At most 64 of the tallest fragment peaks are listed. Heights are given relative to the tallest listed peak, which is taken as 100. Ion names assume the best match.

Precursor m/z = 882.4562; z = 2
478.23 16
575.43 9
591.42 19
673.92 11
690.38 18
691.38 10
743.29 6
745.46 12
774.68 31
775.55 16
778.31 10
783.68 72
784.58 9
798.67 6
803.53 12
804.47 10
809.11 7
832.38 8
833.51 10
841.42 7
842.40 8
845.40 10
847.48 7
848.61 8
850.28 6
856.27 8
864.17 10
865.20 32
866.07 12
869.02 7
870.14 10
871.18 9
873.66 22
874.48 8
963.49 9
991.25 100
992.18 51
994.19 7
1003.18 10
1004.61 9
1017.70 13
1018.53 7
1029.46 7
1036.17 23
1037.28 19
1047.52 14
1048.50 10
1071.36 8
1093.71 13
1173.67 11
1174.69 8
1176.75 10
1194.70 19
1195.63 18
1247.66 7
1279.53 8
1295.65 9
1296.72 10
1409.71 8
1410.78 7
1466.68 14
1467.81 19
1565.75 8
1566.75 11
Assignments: 478.23 (y4+) | 591.42 (y5+ +L) | 690.38 (y6+ +V) | 803.53 (y7+ +I) | 1047.52 (y9+ +DE) | 1194.70 (y10+ +F) | 1295.65 (y11+ +T) | 1409.71 (y12+ +N) | 1466.68 (y13+ +G) | 1565.75 (y14+ +V) | 783.68 (y14++) | 832.38 (b8+) | 1173.67 (b11+ +EIV) | 1029.46 (y9-H2O+) | 774.68 (y14-H2O++) | 873.66 (precursor-H2O++) | 691.38 (y6+ iso1) | 1048.50 (y9+ iso1) | 1174.69 (b11+ iso1) | 1195.63 (y10+ iso1) | 1410.78 (y12+ iso1)
Peptide matches:
  VVVGNTFDEIVLDESK (near certain, 99%)
Modified residues: none
Formula: C78H126N18O28
Calculated monoisotopic mass: 1762.8989 Da
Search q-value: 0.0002
Protein: protein disulfide-isomerase (KP509_28G042400, A0A8T2RDR5)
Species: Ceratopteris richardii
Measured neutral mass: 1762.898 Da
Order taken from the database: D13-K16

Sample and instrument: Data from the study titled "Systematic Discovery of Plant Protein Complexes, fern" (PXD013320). The sample comes from Ceratopteris richardii. Conditions of this sample: run type: fraction series; material: frond extract; extract: native extract, size exclusion chromatography. The proteins were cleaved with trypsin. The mass spectrometer was Orbitrap Fusion. Fragment m/z values are accurate only to about 0.5.